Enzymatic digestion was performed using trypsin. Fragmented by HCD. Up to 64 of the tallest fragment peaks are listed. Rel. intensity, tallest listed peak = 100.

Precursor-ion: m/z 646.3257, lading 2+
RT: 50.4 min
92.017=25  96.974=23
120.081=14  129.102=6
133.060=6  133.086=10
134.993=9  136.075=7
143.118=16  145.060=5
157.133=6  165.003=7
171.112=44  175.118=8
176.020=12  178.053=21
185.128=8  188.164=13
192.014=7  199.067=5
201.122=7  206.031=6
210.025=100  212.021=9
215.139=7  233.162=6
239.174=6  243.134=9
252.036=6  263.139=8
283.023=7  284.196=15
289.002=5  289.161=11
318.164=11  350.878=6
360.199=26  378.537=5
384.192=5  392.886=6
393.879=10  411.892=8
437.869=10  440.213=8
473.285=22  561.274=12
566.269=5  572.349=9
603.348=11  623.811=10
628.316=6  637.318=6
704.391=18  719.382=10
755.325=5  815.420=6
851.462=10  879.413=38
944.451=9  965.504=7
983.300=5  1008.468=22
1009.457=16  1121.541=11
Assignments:
171.11  b2
879.41  y7
360.20  y3
473.29  y4
143.12  a2
284.20  b3
561.27  y9^2
1121.54  y9
289.16  y2
719.38  y6
572.35  y5
440.21  y7^2
637.32  precursor-H2O^2
815.42  y7-CH4SO
133.06  y1
Potential peptides:
#1 VALEC[Carbamidomethyl]M[Oxidation]VLARN, probability 99%
Mods: carbamidomethylation on C5 and oxidation on M6
Intensity explained: 31%
Bond coverage: 9 of 10
Precursor neutral mass: 1290.637 Da